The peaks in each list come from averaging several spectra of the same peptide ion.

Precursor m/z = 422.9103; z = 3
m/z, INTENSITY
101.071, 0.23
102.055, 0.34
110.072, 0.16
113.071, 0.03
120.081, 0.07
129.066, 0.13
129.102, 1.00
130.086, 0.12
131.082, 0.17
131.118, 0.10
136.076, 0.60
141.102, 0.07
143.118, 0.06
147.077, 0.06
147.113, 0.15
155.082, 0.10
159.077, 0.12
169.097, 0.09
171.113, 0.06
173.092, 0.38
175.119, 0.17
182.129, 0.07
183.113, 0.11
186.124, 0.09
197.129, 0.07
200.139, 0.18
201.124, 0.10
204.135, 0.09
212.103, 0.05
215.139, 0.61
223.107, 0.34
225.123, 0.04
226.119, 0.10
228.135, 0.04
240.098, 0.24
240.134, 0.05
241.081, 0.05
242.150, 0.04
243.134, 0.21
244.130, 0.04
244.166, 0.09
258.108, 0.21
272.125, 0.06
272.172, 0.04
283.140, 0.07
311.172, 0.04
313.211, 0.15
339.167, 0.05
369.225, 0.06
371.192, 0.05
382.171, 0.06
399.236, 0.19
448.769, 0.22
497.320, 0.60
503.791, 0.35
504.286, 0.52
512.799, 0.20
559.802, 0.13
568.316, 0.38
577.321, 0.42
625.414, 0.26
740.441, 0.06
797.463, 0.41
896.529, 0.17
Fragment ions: 147.113 (y1) | 244.166 (y2) | 497.320 (y4) | 625.414 (y5) | 313.211 (y5 2+) | 740.441 (y6) | 797.463 (y7) | 399.236 (y7 2+) | 896.529 (y8) | 448.769 (y8 2+) | 512.799 (y9 2+) | 577.321 (y10 2+) | 243.134 (b2) | 371.192 (b3) | 129.102 (y1-H2O) | 130.086 (y1-NH3) | 503.791 (y9-H2O 2+) | 504.286 (y9-NH3 2+) | 568.316 (y10-H2O 2+) | 225.123 (b2-H2O) | 215.139 (a2) | 200.139 (int. QV-CO) | 228.135 (int. QV) | 244.130 (int. DK) | 258.108 (int. Q(+0.98)Q) | 272.125 (int. VGD) | 101.071 (Imm-Q)
Candidates:
* LQ(+0.98)QVGDKPRPK	0.98
Modifications: deamidation on Q2
Calculated monoisotopic mass: 1265.7092 Da
Source protein: Transcription termination/antitermination protein NusG (nusG, P0AFG0)

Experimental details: The sample was taken from Escherichia coli. MS2 fragmentation method: HCD.